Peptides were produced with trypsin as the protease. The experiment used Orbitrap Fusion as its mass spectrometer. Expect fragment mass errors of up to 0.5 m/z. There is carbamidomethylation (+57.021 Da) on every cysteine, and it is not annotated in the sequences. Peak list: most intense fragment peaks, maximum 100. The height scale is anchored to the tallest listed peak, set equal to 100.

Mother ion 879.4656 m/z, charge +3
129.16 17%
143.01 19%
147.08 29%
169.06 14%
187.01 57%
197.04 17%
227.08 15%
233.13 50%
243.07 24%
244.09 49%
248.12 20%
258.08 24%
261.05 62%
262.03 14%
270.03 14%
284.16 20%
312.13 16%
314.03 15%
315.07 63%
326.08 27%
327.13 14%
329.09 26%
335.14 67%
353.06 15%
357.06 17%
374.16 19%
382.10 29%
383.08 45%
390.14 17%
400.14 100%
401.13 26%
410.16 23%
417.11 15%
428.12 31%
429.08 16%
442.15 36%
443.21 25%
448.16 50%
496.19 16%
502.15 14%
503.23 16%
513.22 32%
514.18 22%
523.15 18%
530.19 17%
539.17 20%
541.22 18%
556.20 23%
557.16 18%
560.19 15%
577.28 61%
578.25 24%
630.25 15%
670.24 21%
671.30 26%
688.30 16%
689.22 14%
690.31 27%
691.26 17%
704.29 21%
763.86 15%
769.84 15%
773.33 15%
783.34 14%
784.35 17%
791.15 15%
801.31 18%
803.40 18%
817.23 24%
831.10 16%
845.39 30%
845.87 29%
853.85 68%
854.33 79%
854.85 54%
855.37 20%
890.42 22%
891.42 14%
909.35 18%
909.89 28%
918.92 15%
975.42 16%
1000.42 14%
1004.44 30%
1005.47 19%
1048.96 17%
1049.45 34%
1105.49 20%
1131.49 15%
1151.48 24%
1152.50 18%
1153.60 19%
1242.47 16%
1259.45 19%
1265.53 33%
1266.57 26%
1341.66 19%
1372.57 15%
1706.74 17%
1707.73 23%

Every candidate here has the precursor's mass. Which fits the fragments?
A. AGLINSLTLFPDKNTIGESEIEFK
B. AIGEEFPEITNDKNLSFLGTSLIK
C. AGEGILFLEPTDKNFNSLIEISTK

C, namely AGEGILFLEPTDKNFNSLIEISTK. Counting the matched b and y ions gives 7 for A, 2 for B and 26 for C.

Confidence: 99%
Explained peaks:
147.08: y1
248.12: y2
258.08: b3
315.07: b4
335.14: y3
400.14: a5
410.16: b5-H2O
428.12: b5
448.16: y4
513.22: a6
541.22: b6
560.19: y5-NH3
577.28: y5
578.25: y5 isotope
670.24: b7-H2O
688.30: b7
690.31: y6
773.33: a8
783.34: b8-H2O
801.31: b8
803.40: y7
854.33: y15 2+
890.42: y8
891.42: y8 isotope
918.92: y16 2+
975.42: y17 2+
1004.44: y9
1005.47: y9 isotope
1048.96: y18 2+
1105.49: y19 2+
1151.48: y10 or b21 2+
1265.53: y11
1266.57: y11 isotope
1706.74: y15